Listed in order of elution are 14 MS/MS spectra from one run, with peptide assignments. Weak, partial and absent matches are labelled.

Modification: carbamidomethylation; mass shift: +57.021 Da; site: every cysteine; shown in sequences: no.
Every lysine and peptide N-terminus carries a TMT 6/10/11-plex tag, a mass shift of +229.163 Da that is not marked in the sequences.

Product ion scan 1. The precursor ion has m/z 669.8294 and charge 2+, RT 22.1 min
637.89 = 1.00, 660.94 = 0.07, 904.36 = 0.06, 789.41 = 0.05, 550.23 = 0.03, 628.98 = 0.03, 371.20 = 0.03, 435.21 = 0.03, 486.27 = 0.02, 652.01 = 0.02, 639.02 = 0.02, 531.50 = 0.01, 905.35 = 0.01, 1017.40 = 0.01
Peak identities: 435.21 is y3 +LM(ox)R; 550.23 is y4 +D; 789.41 is b6; 1017.40 is b8 +DL; 660.94 is parent-H2O++
Putative peptide: STQAGDDLM(ox)R 90%

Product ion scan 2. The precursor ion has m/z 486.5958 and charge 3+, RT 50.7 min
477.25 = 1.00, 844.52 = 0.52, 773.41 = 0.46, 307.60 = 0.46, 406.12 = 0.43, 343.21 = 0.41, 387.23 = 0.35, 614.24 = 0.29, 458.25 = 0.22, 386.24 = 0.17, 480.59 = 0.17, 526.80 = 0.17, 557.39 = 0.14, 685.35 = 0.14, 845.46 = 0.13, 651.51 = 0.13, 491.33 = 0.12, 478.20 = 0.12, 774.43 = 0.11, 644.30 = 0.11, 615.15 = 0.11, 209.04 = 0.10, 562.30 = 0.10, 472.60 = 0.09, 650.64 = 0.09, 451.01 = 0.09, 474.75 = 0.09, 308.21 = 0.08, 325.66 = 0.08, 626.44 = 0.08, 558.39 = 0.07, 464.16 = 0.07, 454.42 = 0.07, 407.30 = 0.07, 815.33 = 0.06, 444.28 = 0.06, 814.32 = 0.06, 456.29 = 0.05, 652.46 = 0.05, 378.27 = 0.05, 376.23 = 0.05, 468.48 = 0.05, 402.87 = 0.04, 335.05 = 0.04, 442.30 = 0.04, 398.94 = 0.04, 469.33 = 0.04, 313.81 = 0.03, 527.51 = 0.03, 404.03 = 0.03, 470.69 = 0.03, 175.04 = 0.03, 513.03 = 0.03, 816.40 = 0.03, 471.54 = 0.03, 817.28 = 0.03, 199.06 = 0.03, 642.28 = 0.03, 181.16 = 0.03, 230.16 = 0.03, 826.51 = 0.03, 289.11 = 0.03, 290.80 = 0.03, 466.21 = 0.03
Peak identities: 175.04 is y1 +R; 335.05 is y2 +C; 406.12 is y3 +A; 477.25 is y4 +A; 614.24 is y5 +H; 307.60 is y5++; 685.35 is y6 +A; 814.32 is y7 +E; 451.01 is y8++ +S; 444.28 is b2 +LT; 557.39 is b3 +L; 644.30 is b4 +S; 773.41 is b5 +E; 387.23 is b5++; 844.52 is b6 +A; 491.33 is b7++ +H; 526.80 is b8++ +A; 562.30 is b9++ +A; 642.28 is b10++ +C; 626.44 is b4-H2O; 343.21 is b1 or y6++; 480.59 is parent-H2O+++; 407.30 is y3 iso1; 478.20 is y4 iso1; 615.15 is y5 iso1; 774.43 is b5 iso1; 845.46 is b6 iso1
Putative peptide: LTLSEAHAACR 99%

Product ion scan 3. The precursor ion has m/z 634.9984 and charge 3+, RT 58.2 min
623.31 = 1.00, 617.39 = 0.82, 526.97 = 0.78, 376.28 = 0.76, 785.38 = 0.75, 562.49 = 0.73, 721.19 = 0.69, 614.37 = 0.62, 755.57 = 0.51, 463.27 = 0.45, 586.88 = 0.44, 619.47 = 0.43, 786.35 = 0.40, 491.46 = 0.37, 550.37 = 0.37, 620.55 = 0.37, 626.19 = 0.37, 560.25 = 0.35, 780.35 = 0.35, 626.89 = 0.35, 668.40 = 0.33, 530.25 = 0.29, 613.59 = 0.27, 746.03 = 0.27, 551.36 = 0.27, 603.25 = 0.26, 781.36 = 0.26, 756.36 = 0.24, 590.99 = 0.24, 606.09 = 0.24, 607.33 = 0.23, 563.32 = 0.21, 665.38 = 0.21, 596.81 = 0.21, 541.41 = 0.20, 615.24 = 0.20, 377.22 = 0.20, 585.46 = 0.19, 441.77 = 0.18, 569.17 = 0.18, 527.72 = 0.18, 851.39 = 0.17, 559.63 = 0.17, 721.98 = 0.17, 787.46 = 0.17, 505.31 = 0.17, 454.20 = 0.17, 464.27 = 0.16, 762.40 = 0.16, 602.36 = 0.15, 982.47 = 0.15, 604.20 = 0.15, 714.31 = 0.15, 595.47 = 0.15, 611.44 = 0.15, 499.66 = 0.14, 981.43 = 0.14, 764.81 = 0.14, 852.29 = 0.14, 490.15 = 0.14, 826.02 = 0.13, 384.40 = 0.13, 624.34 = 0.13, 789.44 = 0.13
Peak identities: 376.28 is y1 +K; 463.27 is y2 +S; 550.37 is y3 +S; 665.38 is y4 +D; 780.35 is y5 +D; 851.39 is y6 +A; 560.25 is y9++ +PVA; 595.47 is y10++ +A; 530.25 is b4; 714.31 is b6 +PS; 785.38 is b7 +A; 441.77 is b8++ +P; 981.43 is b9 +V; 491.46 is b9++; 526.97 is b10++ +A; 562.49 is b11++ +A; 721.19 is b14++ +DDS; 762.40 is y5-H2O; 668.40 is b13-H2O++; 755.57 is b15-H2O++; 377.22 is y1 iso1; 464.27 is y2 iso1; 786.35 is b7 iso1
Putative peptide: GGDAPSAPVAADDSSK 99%

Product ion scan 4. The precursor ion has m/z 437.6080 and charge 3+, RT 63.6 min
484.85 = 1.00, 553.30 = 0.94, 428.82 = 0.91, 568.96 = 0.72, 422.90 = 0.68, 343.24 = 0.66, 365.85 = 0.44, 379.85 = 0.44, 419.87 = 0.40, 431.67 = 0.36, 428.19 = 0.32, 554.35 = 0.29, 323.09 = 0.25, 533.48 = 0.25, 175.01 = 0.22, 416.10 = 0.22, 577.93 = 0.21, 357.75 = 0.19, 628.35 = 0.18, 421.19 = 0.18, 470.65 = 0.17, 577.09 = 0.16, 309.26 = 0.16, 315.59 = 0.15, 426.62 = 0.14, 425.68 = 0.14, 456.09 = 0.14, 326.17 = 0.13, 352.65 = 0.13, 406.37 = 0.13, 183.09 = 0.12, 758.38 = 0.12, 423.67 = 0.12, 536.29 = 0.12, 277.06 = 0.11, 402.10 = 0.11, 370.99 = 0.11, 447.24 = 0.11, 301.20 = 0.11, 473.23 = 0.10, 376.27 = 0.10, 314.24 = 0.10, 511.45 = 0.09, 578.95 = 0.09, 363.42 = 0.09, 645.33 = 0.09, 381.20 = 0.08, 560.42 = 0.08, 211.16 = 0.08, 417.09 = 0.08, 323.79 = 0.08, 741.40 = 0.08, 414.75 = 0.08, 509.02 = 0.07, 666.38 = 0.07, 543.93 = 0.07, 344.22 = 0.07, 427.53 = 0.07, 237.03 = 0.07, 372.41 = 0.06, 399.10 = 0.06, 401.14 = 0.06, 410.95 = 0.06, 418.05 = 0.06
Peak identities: 175.01 is y1 +R; 343.24 is y3 +PA; 553.30 is y5 +PL; 277.06 is y5++; 666.38 is y6 +L; 419.87 is y8++ +AT; 473.23 is b2 +RS; 237.03 is b2++; 645.33 is b4 +AT; 758.38 is b5 +L; 379.85 is b5++; 428.19 is b6++ +P; 484.85 is b7++ +L; 533.48 is b8++ +P; 568.96 is b9++ +A; 326.17 is y3-NH3; 628.35 is b4-NH3; 741.40 is b5-NH3; 431.67 is parent-H2O+++; 554.35 is y5 iso1
Putative peptide: RSATLPLPAR 99%

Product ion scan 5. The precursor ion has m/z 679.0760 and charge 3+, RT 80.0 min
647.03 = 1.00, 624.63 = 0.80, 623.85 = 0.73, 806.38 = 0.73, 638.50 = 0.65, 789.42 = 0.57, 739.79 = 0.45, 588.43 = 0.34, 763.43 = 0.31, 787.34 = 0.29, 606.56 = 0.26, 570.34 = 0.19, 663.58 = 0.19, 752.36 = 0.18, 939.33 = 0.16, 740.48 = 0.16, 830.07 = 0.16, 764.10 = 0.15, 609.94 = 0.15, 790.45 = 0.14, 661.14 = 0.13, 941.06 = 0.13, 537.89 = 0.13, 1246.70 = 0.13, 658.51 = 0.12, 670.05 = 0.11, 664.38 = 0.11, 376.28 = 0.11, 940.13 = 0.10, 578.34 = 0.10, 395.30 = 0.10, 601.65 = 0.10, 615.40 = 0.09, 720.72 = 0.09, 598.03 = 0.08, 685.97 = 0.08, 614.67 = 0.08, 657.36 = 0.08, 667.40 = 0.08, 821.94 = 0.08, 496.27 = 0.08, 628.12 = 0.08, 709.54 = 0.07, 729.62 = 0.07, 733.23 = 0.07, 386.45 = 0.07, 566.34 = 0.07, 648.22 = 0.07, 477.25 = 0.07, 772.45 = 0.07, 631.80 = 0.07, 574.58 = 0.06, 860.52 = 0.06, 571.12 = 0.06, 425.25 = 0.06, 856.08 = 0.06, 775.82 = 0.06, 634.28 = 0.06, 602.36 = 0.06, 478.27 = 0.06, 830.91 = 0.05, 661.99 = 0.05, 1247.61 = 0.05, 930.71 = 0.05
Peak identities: 376.28 is y1 +K; 477.25 is y2 +T; 578.34 is y3 +T; 789.42 is y5 +PN; 395.30 is y5++; 860.52 is y6 +A; 537.89 is b5++; 588.43 is b6++ +T; 1246.70 is b7 +A; 623.85 is b7++; 729.62 is b9++ +PN; 772.45 is y5-NH3; 663.58 is b8-H2O++; 790.45 is y5 iso1; 1247.61 is b7 iso1
Putative peptide: YKPLNTAPNTTK 99%

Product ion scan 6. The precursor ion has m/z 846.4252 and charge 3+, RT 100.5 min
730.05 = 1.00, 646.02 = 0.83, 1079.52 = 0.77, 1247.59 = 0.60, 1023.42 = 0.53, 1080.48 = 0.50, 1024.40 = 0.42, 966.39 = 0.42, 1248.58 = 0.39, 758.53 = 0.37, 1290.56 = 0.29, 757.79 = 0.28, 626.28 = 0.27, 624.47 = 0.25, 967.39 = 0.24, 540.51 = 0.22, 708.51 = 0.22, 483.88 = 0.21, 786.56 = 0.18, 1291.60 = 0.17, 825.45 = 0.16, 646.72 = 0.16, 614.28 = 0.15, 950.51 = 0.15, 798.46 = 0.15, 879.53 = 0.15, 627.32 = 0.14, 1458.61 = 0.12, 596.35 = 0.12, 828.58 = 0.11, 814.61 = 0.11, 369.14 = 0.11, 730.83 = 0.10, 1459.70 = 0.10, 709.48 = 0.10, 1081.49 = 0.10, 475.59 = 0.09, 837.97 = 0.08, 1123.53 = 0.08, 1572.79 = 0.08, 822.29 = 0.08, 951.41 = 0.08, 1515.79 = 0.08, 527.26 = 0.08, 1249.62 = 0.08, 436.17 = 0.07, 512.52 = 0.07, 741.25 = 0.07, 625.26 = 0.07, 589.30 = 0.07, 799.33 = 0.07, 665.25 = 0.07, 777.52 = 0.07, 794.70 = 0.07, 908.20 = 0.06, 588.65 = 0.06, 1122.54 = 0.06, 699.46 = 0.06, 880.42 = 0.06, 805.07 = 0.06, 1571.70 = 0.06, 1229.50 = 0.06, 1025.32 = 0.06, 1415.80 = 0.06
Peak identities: 369.14 is y3 +PPR; 626.28 is y5 +PC; 741.25 is y6 +D; 798.46 is y7 +G; 966.39 is y9 +PA; 483.88 is y9++; 1023.42 is y10 +G; 1122.54 is y11 +V; 1290.56 is y13 +PA; 646.02 is y13++; 1458.61 is y15 +PA; 730.05 is y15++; 527.26 is b3 +APE; 614.28 is b4 +S; 879.53 is b7 +PPA; 950.51 is b8 +A; 1079.52 is b9 +E; 1247.59 is b11 +PA; 624.47 is b11++; 1415.80 is b13 +PA; 708.51 is b13++; 757.79 is b14++ +V; 1571.70 is b15 +G; 786.56 is b15++; 596.35 is b4-H2O; 1229.50 is b11-H2O; 699.46 is b13-H2O++; 777.52 is b15-H2O++; 627.32 is y5 iso1; 799.33 is y7 iso1; 880.42 is b7 iso1; 951.41 is b8 iso1; 967.39 is y9 iso1; 1024.40 is y10 iso1; 1080.48 is b9 iso1; 1248.58 is b11 iso1; 1291.60 is y13 iso1; 1459.70 is y15 iso1
Putative peptide: APESPPAAEPAPAVGPAGDPCPPR 99%

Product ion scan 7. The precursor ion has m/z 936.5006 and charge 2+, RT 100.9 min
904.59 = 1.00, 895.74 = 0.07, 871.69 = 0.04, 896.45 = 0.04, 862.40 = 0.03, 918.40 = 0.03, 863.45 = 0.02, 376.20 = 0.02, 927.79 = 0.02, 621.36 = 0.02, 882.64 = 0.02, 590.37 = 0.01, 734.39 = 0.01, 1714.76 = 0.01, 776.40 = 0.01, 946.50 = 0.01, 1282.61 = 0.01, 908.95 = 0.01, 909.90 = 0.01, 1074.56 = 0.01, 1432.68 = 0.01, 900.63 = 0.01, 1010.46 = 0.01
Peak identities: 376.20 is y1 +K; 590.37 is y3 +TL; 776.40 is y5 +GE; 734.39 is b4; 862.40 is b5 +Q; 1282.61 is b9
Putative peptide: NYNLQM(ox)SGETLK 90%

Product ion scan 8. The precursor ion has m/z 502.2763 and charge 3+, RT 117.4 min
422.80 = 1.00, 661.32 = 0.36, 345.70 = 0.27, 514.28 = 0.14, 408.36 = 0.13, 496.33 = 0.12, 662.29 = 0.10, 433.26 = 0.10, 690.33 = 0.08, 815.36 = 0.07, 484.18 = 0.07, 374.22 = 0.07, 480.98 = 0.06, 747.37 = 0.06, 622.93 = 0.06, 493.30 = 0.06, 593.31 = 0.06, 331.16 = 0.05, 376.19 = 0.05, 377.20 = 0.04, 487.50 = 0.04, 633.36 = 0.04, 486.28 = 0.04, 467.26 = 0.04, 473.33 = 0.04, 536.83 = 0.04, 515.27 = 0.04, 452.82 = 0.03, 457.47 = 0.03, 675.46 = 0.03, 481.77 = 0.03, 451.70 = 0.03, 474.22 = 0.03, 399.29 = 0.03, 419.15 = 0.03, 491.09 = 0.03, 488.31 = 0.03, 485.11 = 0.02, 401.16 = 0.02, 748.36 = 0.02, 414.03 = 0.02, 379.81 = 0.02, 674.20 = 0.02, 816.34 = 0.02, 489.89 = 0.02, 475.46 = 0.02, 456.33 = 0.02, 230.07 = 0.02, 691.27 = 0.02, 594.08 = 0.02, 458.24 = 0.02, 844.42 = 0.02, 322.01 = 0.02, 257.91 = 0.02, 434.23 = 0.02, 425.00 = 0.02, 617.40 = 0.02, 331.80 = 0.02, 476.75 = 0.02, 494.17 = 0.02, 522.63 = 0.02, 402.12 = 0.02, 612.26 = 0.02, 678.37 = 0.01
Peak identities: 376.19 is y1 +K; 433.26 is y2 +G; 593.31 is y3 +C; 690.33 is y4 +P; 345.70 is y4++; 747.37 is y5 +G; 374.22 is y5++; 844.42 is y6 +P; 422.80 is y6++; 514.28 is b2 +FH; 661.32 is b3 +F; 379.81 is b4++ +P; 815.36 is b5 +G; 408.36 is b5++; 536.83 is b7++ +PC; 486.28 is a2; 633.36 is a3; 434.23 is y2 iso1; 515.27 is b2 iso1; 662.29 is b3 iso1; 691.27 is y4 iso1; 748.36 is y5 iso1; 816.34 is b5 iso1
Putative peptide: FHFPGPCGK 99%

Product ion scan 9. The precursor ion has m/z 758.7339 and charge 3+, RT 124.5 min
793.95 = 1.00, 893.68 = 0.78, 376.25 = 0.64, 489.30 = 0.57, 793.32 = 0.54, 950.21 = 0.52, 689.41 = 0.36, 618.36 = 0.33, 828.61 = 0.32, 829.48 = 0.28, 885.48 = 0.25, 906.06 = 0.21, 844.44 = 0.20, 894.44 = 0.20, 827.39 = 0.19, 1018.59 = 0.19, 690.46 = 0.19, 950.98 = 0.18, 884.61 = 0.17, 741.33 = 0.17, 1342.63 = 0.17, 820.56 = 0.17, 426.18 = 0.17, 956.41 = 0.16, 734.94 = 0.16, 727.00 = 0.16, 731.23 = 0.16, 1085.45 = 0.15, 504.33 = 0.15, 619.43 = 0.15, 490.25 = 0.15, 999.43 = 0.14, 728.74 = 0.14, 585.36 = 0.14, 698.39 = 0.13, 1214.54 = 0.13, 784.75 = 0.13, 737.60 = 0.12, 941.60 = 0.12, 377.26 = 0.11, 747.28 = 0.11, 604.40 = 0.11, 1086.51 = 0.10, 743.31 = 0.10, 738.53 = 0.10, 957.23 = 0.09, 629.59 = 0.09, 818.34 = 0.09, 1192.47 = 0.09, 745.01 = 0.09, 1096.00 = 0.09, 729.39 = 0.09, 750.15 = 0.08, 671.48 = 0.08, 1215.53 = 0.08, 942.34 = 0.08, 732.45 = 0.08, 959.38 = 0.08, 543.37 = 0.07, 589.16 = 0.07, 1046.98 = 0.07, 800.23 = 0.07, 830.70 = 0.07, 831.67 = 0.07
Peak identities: 376.25 is y1 +K; 489.30 is y2 +L; 618.36 is y3 +E; 689.41 is y4 +A; 818.34 is y5 +E; 585.36 is b3 +NLQ; 698.39 is b4 +L; 827.39 is b5 +E; 956.41 is b6 +E; 1085.45 is b7 +E; 543.37 is b7++; 1214.54 is b8 +E; 1342.63 is b9 +Q; 728.74 is b10++ +N; 793.32 is b11++ +E; 828.61 is b12++ +A; 893.68 is b13++ +E; 950.21 is b14++ +L; 884.61 is b13-H2O++; 377.26 is y1 iso1; 490.25 is y2 iso1; 619.43 is y3 iso1; 690.46 is y4 iso1; 957.23 is b6 iso1; 1086.51 is b7 iso1; 1215.53 is b8 iso1
Putative peptide: NLQLEEEEQNEAELK 99%

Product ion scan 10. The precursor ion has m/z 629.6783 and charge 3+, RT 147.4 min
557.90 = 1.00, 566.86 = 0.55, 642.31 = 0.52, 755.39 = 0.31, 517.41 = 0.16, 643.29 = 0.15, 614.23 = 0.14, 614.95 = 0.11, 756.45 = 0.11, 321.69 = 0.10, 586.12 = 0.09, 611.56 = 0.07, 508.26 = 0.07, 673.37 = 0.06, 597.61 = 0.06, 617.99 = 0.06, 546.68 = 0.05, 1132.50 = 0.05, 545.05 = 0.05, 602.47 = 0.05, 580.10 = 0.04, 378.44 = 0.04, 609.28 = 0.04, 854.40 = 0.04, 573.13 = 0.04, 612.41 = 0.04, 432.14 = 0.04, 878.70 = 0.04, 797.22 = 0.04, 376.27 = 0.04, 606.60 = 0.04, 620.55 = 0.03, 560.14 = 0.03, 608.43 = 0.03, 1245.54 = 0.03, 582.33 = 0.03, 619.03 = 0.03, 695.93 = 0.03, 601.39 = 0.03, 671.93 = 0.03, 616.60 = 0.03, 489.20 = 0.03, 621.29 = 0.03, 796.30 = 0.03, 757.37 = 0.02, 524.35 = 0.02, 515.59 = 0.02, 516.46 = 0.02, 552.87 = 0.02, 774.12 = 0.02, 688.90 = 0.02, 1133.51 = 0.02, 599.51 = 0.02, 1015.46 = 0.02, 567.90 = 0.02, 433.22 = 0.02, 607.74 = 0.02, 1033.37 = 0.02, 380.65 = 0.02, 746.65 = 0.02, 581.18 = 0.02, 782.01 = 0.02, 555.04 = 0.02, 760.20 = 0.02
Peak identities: 432.14 is y3 +CPR; 642.31 is y5 +PI; 321.69 is y5++; 755.39 is y6 +I; 854.40 is y7 +V; 489.20 is b3 +STA; 673.37 is b5 +AL; 517.41 is b9++; 1132.50 is b10 +V; 566.86 is b10++; 1245.54 is b11 +I; 671.93 is b12++ +P; 1015.46 is b9-H2O; 557.90 is b10-H2O++; 614.23 is b11-H2O++; 643.29 is y5 iso1; 756.45 is y6 iso1; 1133.51 is b10 iso1
Putative peptide: STAALSGDTVIPICPR 99%

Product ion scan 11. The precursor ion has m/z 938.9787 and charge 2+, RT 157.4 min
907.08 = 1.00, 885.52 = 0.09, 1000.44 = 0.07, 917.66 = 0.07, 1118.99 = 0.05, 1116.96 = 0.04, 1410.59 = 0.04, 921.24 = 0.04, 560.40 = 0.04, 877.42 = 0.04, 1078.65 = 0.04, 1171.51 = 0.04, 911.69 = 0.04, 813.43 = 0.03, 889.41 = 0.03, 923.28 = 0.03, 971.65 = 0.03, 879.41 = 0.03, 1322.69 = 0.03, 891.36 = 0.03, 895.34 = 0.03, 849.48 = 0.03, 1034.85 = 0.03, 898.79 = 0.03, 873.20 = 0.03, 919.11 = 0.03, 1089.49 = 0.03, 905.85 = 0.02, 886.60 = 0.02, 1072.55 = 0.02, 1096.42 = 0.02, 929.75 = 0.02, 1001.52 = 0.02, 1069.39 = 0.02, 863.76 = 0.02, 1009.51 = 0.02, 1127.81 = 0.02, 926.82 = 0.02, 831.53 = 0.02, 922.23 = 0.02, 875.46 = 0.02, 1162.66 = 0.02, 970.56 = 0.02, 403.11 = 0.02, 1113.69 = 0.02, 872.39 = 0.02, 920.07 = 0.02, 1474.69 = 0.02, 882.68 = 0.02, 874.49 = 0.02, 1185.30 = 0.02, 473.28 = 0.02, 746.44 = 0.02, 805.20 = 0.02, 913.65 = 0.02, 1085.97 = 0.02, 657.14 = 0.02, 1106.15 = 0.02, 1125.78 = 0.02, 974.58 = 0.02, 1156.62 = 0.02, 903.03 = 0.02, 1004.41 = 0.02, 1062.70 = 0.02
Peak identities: 877.42 is y7; 885.52 is b6; 1000.44 is b7 +D; 1096.42 is b8-NH3; 886.60 is b6 iso1; 1001.52 is b7 iso1
Putative peptide: LQGEVEDLM(ox)VDVER 90%

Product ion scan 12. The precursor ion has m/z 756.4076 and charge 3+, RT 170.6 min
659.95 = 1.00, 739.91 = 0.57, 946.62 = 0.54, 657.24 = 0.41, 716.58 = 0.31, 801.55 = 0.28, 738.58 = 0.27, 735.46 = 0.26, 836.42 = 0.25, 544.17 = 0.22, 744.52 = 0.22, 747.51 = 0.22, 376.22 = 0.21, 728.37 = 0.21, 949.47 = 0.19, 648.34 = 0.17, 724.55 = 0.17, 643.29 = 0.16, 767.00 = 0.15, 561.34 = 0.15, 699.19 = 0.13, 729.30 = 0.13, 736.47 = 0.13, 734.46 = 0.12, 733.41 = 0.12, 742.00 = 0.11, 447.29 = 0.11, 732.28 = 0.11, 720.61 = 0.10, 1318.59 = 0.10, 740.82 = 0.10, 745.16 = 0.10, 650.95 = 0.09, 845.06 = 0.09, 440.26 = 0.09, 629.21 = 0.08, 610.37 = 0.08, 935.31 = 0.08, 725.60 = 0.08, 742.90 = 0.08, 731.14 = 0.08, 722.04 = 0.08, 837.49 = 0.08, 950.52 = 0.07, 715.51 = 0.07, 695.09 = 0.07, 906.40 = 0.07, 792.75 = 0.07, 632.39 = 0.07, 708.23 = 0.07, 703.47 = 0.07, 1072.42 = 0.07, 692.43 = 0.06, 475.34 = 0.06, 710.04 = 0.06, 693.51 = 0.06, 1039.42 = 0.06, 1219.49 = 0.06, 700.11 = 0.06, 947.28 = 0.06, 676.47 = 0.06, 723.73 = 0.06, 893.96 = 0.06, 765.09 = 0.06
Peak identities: 376.22 is y1 +K; 447.29 is y2 +A; 561.34 is y3 +N; 648.34 is y4 +S; 735.46 is y5 +S; 836.42 is y6 +T; 949.47 is y7 +L; 475.34 is y7++; 724.55 is y12++; 632.39 is b4; 733.41 is b5 +T; 935.31 is b7 +SD; 1219.49 is b10 +LGN; 1318.59 is b11 +V; 659.95 is b11++; 716.58 is b12++ +L; 767.00 is b13++ +T; 946.62 is b17++; 650.95 is b11-H2O++; 801.55 is b14-H2O++; 845.06 is b15-H2O++; 610.37 is b10++ or y10++; 736.47 is y5 iso1; 837.49 is y6 iso1; 950.52 is y7 iso1
Putative peptide: SSDLTSDLGNVLTSSNAK 99%

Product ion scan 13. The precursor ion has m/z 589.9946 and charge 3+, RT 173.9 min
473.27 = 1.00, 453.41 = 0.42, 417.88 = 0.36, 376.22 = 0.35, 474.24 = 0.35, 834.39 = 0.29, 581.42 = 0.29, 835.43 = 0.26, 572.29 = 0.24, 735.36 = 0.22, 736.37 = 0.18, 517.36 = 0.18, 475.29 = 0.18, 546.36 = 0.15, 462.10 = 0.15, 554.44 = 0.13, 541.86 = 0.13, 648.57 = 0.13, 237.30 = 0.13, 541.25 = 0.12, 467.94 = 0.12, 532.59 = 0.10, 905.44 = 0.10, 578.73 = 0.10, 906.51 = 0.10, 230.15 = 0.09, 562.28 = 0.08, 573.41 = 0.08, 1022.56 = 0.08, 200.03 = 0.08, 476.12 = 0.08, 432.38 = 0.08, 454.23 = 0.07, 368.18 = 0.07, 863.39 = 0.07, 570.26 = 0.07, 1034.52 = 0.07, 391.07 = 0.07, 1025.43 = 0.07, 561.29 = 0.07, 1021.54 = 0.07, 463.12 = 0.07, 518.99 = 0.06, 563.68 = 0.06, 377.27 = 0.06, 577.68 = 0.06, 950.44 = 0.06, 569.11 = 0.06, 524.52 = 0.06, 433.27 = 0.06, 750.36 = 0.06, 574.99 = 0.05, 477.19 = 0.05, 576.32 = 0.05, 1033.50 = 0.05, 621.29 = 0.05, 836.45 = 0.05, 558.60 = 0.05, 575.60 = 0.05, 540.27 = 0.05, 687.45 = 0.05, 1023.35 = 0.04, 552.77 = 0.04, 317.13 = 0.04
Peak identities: 376.22 is y1 +K; 473.27 is y2 +P; 237.30 is y2++; 863.39 is y5 +QFD; 432.38 is y5++; 467.94 is y6++ +A; 834.39 is b5; 417.88 is b5++; 905.44 is b6 +A; 453.41 is b6++; 648.57 is b9++ +QFD; 570.26 is y3-H2O; 517.36 is y7++ or b7++; 735.36 is y4 or b4; 377.27 is y1 iso1; 474.24 is y2 iso1
Putative peptide: YDNLVAQFDPK 99%

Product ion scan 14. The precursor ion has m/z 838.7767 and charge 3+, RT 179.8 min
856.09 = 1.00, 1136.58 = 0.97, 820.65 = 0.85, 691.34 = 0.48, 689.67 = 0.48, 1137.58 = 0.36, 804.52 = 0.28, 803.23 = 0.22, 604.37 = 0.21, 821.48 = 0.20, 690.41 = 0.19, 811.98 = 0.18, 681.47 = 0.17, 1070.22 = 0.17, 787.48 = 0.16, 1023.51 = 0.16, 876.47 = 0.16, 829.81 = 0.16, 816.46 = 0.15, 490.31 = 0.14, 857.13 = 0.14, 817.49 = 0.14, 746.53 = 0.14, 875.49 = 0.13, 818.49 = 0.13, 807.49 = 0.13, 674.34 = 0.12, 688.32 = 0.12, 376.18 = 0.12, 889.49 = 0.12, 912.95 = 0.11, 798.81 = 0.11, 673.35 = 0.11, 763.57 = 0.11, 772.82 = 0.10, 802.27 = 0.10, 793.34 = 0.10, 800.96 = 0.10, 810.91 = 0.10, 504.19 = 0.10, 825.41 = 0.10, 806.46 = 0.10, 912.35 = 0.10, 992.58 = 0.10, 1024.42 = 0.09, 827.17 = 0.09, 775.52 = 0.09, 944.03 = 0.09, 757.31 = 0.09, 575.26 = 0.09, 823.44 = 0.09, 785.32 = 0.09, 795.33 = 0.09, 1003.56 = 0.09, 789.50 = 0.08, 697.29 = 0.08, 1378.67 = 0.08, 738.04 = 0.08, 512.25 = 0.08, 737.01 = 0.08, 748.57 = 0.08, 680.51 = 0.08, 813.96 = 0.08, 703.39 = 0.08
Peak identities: 376.18 is y1 +K; 490.31 is y2 +N; 604.37 is y3 +N; 691.34 is y4 +S; 804.52 is y5 +I; 875.49 is y6 +A; 1003.56 is y7 +Q; 1378.67 is y10 +PM(ox)M; 689.67 is y10++; 746.53 is y11++ +L; 748.57 is b4; 876.47 is b5 +Q; 1023.51 is b6 +F; 1136.58 is b7 +L; 820.65 is b11++; 856.09 is b12++ +A; 912.95 is b13++ +I; 1070.22 is b16++ +SNN; 673.35 is y4-H2O; 674.34 is y4-NH3; 787.48 is y5-NH3; 1024.42 is b6 iso1; 1137.58 is b7 iso1
Putative peptide: IEFEQFLPM(ox)MQAISNNK 70%; IEFEQFLPMM(ox)QAISNNK 25%

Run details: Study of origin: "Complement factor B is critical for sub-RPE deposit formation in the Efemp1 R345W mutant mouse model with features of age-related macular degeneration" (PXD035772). Organism(s): Mus musculus. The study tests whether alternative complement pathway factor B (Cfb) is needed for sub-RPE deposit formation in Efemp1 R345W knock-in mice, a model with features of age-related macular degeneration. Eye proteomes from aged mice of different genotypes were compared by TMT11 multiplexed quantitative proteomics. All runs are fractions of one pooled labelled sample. The protease here was trypsin. Precursors were fragmented using CID; instrument: Orbitrap Fusion Lumos. MS2 resolution: low (0.5 m/z tolerance).